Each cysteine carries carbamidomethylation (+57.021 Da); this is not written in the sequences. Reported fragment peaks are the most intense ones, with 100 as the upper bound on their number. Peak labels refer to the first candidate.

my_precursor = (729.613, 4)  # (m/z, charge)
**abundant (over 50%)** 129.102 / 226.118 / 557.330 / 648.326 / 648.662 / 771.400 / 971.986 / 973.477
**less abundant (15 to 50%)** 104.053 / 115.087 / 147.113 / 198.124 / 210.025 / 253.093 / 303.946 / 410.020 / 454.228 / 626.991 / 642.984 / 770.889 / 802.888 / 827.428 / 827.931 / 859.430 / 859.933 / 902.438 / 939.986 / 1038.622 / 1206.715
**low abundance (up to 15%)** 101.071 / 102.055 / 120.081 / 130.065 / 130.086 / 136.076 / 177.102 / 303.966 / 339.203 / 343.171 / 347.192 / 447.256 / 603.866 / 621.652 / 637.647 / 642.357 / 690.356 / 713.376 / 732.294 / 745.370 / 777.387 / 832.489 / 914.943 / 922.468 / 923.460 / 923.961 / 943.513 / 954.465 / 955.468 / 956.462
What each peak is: 226.12 (int. PQ), 648.66 (y16+++ M+1), 973.48 (b10), 129.10 (y1-H2O), 648.33 (y16+++), 971.99 (y16++), 771.40 (b8), 557.33 (y5), 104.05 (imm. M), 859.93 (y14++ M+1), 802.89 (y13++), 859.43 (y14++), 939.99 (y16-CH4SO++), 902.44 (b9), 147.11 (y1), 770.89 (y13-CH4SO++), 827.93 (y14-CH4SO++ M+1), 198.12 (int. PQ-CO), 827.43 (y14-CH4SO++), 454.23 (int. PQID), 347.19 (y3), 745.37 (y12++), 832.49 (y7), 955.47 (b10-H2O), 339.20 (b4-NH3), 102.06 (imm. E), 923.96 (y15++ M+1), 713.38 (y12-CH4SO++), 914.94 (y15-NH3++), 101.07 (imm. Q), 130.09 (y1-NH3), 642.36 (b7), 923.46 (y15++), 136.08 (imm. Y), 120.08 (imm. F)
Proposed peptide: LKGGTNAEMAPQIDYTM(+15.99)M(+15.99)VFKPIAEK
Confidence: fairly high, 90%
Calculated monoisotopic mass: 2914.4279 Da; Share of listed intensity explained: 74%; Bond coverage: 12 of 25; Source protein: RNA 3'-terminal phosphate cyclase (RtcA, Q9D7H3); Residues: 121-146; Protein's organism: Mus musculus; Residues whose order the peaks leave open: L1-A7, Y15-V19, F20-K21, P22-I23, A24-E25

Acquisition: Sampled organism(s): Mus musculus. Experimental condition: strain: mHippoE-2; material: hippocampal cell line lysate; extract: RNA pulldown, streptavidin-agarose, biotin elution. Cleavage enzyme: trypsin. Data were collected on Q Exactive HF.